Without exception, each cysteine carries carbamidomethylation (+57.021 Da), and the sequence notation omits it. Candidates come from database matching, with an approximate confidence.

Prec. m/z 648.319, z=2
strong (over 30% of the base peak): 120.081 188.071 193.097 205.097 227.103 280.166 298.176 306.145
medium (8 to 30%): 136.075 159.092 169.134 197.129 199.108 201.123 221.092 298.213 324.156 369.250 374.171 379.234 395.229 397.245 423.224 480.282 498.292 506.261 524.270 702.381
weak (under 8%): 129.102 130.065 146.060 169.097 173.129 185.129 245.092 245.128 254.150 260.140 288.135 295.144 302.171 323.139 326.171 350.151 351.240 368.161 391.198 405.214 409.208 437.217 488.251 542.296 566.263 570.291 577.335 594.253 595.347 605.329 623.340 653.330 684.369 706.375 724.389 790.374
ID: GYFPEPVTVTW, probability 99%
Calculated monoisotopic mass: 1294.6234 Da
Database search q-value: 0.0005
Order not shown by the fragments: G1-Y2, P4-E5
Annotated peaks:
- 120.081: imm F
- 136.075: imm Y
- 159.092: imm W
- 169.134: int PV-CO
- 173.129: int VT-CO
- 193.097: a2
- 197.129: int PV
- 199.108: int PE-CO
- 201.123: int VT
- 205.097: y1
- 221.092: b2
- 227.103: int PE
- 245.128: int FP
- 280.166: int PVT-H2O
- 288.135: y2-H2O
- 298.176: int PVT
- 302.171: int TVT
- 306.145: y2
- 324.156: int PEP
- 326.171: int EPV
- 350.151: b3-H2O
- 368.161: b3
- 374.171: int FPE
- 397.245: int PVTV
- 405.214: y3
- 423.224: int PEPV
- 488.251: y4-H2O
- 498.292: int PVTVT
- 506.261: y4
- 524.270: int PEPVT
- 566.263: a5
- 594.253: b5
- 605.329: y5
- 623.340: int PEPVTV
- 684.369: y6-H2O
- 702.381: y6
- 790.374: b7

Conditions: The sample was taken from Caenorhabditis elegans. Sample conditions: strain: syp-4::ha(ie29); gfp::cosa-1(meIs8); genotype: HA-tagged SYP-4, GFP-tagged COSA-1; material: meiotic nuclei from germline; time: young adult (48 hours after L1); medium: peptone-enriched nematode growth medium with E. coli OP50; treatment: bait: anti-HA antibody (SYP-4::HA); extract: anti-HA immunoprecipitation, in-gel digestion. Protein digestion was performed with chymotrypsin.